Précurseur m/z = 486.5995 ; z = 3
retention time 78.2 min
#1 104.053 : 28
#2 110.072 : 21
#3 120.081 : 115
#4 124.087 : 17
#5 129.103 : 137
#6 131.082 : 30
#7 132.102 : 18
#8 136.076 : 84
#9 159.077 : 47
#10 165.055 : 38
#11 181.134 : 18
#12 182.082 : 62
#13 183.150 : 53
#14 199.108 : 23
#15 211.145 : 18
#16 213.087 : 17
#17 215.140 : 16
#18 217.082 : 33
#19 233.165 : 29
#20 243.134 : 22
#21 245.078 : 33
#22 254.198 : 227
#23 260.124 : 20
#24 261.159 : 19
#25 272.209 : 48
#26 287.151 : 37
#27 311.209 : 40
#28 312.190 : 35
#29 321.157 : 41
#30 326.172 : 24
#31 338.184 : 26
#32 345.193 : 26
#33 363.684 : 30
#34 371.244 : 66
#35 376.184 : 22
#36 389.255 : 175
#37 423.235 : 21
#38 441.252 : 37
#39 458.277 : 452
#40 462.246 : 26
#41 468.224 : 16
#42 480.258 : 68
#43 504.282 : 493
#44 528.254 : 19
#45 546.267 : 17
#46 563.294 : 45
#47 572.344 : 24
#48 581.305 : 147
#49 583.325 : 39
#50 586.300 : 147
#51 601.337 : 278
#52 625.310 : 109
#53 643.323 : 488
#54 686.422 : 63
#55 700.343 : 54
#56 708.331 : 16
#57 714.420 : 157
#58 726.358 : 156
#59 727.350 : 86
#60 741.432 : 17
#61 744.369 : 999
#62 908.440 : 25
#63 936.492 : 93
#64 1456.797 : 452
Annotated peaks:
120.081  immonium F
131.082  int TG-28
136.076  immonium Y
159.077  int TG
182.082  y1
183.150  int PI-28
211.145  int PI
213.087  int DP
215.140  int IT
233.165  int FL-28
260.124  int TGT
261.159  int FL
321.157  y2-17
326.172  int LDP
338.184  y2
363.684  y6-18^2
371.244  b3-18
389.255  b3
462.246  int GTFR
468.224  y3-17
504.282  b4
583.325  b5-18
586.300  y4
601.337  b5
625.310  y5-18
643.323  y5
686.422  a6
714.420  b6
726.358  y6-18
727.350  y6-17
744.369  y6
936.492  y8-18
Ranking: {"KFLDPITGTFRY": "99%"}
Monoisotopic mass: 1456.7715 Da
Explained intensity: 64%
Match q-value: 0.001
Protein match: Ubiquitin carboxyl-terminal hydrolase 8 (USP8, P40818)
Residues: 657-668
Species: Homo sapiens
Order not shown by the fragments: K1-L3, T9-F10

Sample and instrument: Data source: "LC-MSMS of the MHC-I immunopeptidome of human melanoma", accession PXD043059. Species: Homo sapiens. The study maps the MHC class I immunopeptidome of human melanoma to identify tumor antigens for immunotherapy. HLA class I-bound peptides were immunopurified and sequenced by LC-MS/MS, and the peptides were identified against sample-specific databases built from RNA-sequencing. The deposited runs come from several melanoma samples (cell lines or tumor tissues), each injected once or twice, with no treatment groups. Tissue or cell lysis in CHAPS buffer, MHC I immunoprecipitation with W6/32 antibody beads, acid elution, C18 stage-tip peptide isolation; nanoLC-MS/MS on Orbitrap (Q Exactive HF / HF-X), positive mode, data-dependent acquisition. Sample details: extract: MHC class I immunoprecipitated peptides. No protease digestion was performed before the peptides were measured.